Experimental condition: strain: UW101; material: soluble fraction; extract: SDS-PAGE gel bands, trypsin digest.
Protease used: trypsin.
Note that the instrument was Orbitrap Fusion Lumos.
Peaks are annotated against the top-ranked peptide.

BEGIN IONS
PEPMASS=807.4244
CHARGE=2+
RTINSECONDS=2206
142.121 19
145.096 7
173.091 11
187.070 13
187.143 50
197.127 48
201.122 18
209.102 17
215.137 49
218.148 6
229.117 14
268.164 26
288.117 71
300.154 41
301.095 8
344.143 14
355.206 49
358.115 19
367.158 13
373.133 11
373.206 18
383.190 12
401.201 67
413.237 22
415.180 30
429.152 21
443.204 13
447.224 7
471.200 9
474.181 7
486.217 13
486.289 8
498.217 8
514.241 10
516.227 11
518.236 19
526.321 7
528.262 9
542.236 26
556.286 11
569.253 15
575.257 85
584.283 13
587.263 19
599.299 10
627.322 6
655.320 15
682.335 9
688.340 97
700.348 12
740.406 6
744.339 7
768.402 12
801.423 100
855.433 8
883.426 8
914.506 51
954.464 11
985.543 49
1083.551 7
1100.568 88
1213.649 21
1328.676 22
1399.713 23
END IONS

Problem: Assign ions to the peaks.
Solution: 218.148 is y2+ +AK, 355.206 is y3+ +H, 518.236 is y4+ +M[Dioxidation], 575.257 is y5+ +G, 688.340 is y6+ +L, 801.423 is y7+ +I, 914.506 is y8+ +I, 985.543 is y9+ +A, 1100.568 is y10+ +D, 1213.649 is y11+ +I, 1328.676 is y12+ +D, 1399.713 is y13+ +A, 215.137 is b2+ +IT, 401.201 is b4+ +AD, 700.348 is b7+ +IDA, 201.122 is y2-NH3+, 1083.551 is y10-NH3+, 197.127 is b2-H2O+, 268.164 is b3-H2O+, 383.190 is b4-H2O+, 682.335 is b7-H2O+, 187.143 is a2+, 373.206 is a4+, 145.096 is internal-TA-CO, 173.091 is internal-TA, 187.070 is internal-AD, 209.102 is internal-HA, 229.117 is internal-DI, 288.117 is internal-TAD, 300.154 is internal-ADI, 301.095 is internal-M[Dioxidation]H, 344.143 is internal-DID, 358.115 is internal-GM[Dioxidation]H, 413.237 is internal-IDAI, 415.180 is internal-ADID, 429.152 is internal-GM[Dioxidation]HA, 447.224 is internal-ILGM[Dioxidation], 471.200 is internal-LGM[Dioxidation]H

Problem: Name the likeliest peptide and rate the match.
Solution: ITADIDAIILGM[Dioxidation]HAK
Confidence: fairly confident

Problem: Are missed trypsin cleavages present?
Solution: Count: 0.

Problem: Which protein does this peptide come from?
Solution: Cytoplasmic peptidoglycan synthetase domain protein (Fjoh_0414, A5FMW6), residues 59 to 73.

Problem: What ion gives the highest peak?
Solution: The ion y7+ accounts for m/z 801.423: the last 7 residues (ILGMHAK), charge 1+.

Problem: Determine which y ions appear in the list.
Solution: y2, y3, y4, y5, y6, y7, y8, y9, y10, y11, y12 and y13.